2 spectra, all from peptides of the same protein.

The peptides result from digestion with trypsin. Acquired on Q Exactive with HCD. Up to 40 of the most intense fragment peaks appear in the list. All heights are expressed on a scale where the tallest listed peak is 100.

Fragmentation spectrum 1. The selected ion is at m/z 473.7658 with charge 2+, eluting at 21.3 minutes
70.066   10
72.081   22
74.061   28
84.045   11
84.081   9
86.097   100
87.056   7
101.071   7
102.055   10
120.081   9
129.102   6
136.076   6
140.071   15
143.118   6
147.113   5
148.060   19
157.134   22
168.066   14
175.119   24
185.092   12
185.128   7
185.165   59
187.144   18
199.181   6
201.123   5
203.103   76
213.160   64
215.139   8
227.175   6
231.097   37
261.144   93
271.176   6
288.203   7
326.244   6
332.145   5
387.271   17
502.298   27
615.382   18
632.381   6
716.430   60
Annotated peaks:
| m/z | ion |
|---|---|
| 72.081 | imm V |
| 74.061 | a1 |
| 84.045 | imm E-H2O |
| 86.097 | imm L/I |
| 102.055 | imm E |
| 175.119 | y1 |
| 185.165 | int VI-CO |
| 187.144 | int TL-CO |
| 203.103 | a2 |
| 213.160 | int VI |
| 215.139 | int TL |
| 231.097 | b2 |
| 271.176 | y2-NH3 |
| 288.203 | y2 |
| 332.145 | b3 |
| 387.271 | y3 |
| 502.298 | y4 |
| 615.382 | y5 |
| 716.430 | y6 |
Candidates, best first:
* TETLDVIR (99%)

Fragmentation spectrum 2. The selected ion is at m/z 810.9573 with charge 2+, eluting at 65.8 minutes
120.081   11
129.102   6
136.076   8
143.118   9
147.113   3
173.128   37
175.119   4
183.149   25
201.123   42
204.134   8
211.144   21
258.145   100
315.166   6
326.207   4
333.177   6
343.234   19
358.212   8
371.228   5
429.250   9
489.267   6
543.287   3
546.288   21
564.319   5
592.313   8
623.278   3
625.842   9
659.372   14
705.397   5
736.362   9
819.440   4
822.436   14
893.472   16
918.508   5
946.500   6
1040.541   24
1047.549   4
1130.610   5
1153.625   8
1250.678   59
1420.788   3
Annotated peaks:
| m/z | ion |
|---|---|
| 120.081 | imm F |
| 129.102 | y1-H2O |
| 136.076 | imm Y |
| 147.113 | y1 |
| 173.128 | a2 |
| 183.149 | int LP-CO |
| 201.123 | b2 |
| 204.134 | y2 |
| 211.144 | int LP |
| 258.145 | b3 |
| 315.166 | y3-H2O |
| 333.177 | y3 |
| 343.234 | a4 |
| 358.212 | int PLF |
| 371.228 | b4 |
| 429.250 | int PLFA |
| 489.267 | y5 |
| 546.288 | y6 |
| 592.313 | int PLFAY |
| 625.842 | y12^2 |
| 659.372 | y7 |
| 705.397 | int PLFAYL |
| 822.436 | y8 |
| 893.472 | y9 |
| 1040.541 | y10 |
| 1153.625 | y11 |
| 1250.678 | y12 |
| 1420.788 | y14 |
Candidates, best first:
* SLGLPLFAYLGGVQ[Deamidated]GK (99%)

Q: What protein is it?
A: Enolase (eno, B5Y9E0, Coprothermobacter proteolyticus).

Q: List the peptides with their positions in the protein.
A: SLGLPLFAYLGGVQGK (129-144), TETLDVIR (347-354).

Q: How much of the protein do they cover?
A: Of the 432 residues in the protein, the peptides cover 24, or 6%.